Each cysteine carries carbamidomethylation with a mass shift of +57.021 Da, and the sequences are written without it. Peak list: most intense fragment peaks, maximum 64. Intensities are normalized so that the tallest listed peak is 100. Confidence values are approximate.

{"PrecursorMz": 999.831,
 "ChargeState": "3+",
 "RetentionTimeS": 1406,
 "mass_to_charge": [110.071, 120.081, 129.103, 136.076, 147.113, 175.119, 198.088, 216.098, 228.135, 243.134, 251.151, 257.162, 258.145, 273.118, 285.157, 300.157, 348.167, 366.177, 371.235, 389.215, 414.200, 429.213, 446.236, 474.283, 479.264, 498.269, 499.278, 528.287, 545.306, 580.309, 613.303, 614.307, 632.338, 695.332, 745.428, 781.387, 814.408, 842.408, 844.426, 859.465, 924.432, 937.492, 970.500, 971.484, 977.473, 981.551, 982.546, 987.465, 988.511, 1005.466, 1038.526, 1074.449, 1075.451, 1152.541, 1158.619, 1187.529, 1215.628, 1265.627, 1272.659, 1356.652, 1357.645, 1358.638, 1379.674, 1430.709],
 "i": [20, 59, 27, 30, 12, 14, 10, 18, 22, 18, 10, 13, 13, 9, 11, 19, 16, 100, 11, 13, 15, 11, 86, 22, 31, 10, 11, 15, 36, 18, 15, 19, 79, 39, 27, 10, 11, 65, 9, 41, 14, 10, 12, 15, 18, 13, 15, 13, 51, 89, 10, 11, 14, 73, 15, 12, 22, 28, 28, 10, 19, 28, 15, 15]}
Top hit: DIHITDFYFLNTSGTGGGIENLSVGNQK
Match confidence: 0.90
Elemental formula: C132H201N35O45
Explained intensity: 82%
Bond coverage: 21 of 27
From protein: Maltoporin (lamB, Q56652)
Position in protein: 129-156
Neutral mass: 2996.471 Da
Residues whose order the peaks leave open: D1-H3, T12-S13, G14-T15, G18-I19, N26-Q27
Interpreted peaks:
imm(H) 110.07
imm(F) 120.08
y1-18 129.10
imm(Y) 136.08
y1 147.11
internal NT-18 198.09
internal NT 216.10
internal LN 228.14
internal IE 243.13
internal IH 251.15
y2-18 257.16
y2-17 258.15
internal GTGG 273.12
internal GGGI 285.16
internal GIE 300.16
b6^2 348.17
b3 366.18
y3 389.22
internal GIEN 414.20
y4-17 429.21
y4 446.24
b4 479.26
y5-17 528.29
y5 545.31
b5 580.31
y6 632.34
b6 695.33
y7 745.43
a7 814.41
b7 842.41
y8 859.47
y9-18 970.50
y9-17 971.48
a8 977.47
b8-18 987.47
y9 988.51
b8 1005.47
b9 1152.54
y11 1158.62
y12 1215.63
b10 1265.63
y13 1272.66
b11 1379.67
y15 1430.71

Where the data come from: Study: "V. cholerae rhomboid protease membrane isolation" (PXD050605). The sample was obtained from Vibrio cholerae O1 biovar El Tor str. N16961. Conditions of this sample: strain: N16961; material: membrane fraction; fraction: gel band 10. Proteins were cut into peptides with trypsin. The mass spectrometer used for acquisition was Orbitrap Fusion Lumos.